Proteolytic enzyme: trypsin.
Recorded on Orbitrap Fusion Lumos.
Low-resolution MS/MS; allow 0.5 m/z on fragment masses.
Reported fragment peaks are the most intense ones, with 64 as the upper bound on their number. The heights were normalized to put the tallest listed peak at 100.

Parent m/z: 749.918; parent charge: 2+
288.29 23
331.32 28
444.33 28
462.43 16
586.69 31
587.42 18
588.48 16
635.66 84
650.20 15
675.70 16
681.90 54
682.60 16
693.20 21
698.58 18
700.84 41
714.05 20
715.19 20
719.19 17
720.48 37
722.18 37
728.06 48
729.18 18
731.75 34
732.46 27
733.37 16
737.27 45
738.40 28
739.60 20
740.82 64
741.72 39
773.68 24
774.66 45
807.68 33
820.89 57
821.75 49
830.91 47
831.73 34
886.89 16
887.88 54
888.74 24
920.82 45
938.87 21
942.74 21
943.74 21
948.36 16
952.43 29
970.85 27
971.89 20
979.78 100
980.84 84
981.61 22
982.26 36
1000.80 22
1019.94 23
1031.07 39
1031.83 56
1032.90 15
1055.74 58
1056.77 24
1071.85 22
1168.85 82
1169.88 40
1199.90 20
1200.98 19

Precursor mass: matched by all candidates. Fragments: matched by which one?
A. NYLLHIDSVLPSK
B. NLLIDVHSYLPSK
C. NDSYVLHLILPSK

The answer is NDSYVLHLILPSK, option C. The b and y ions that match come to 5 for A, 6 for B and 10 for C.

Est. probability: 99%
Peak labels: {"331.32": "y3", "444.33": "y4", "462.43": "b4-H2O", "635.66": "y11++", "693.20": "y12++", "740.82": "parent-H2O++", "807.68": "y7", "920.82": "y8", "942.74": "b8", "1019.94": "y9", "1055.74": "b9", "1056.77": "b9 isotope", "1168.85": "b10", "1169.88": "b10 isotope"}